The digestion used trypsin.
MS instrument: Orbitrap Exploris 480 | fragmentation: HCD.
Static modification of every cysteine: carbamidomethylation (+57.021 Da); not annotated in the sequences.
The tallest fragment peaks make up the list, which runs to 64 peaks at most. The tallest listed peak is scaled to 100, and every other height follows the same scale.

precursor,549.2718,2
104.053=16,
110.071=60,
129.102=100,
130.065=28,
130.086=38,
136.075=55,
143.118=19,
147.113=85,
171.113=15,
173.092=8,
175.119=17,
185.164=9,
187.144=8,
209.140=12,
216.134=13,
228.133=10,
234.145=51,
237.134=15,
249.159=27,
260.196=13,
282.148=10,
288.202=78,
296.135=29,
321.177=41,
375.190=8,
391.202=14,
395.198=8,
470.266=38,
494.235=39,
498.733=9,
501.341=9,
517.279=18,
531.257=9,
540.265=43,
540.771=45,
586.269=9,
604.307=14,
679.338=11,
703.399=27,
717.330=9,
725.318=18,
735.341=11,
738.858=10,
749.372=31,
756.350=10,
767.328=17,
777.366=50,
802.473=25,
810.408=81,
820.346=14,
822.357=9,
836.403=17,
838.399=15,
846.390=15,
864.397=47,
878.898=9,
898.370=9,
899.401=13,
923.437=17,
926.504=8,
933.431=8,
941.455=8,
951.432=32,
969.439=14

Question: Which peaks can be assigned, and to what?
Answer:
y1-H2O 129.102
y1 147.113
imm Y 136.075
y2 234.145
b6 777.366
b7 864.397
p-H2O^2 isotope 540.771
p-H2O^2 540.265
y3 321.177
b4 494.235
y1-NH3 130.086
b8 951.432
a6 749.372
a7 836.403
a8 923.437
b7-H2O 846.390
y5 604.307
y2-H2O 216.134

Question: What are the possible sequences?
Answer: RSYSPWSSK
Est. probability: 99%
Also possible: none in contention
Likely co-fragmented peptide: SAHVSDAGIIK (2+, m/z 549.30): y2 260.196, b3 296.135, y5 501.341, y7 703.399, b8 725.318, b9 838.399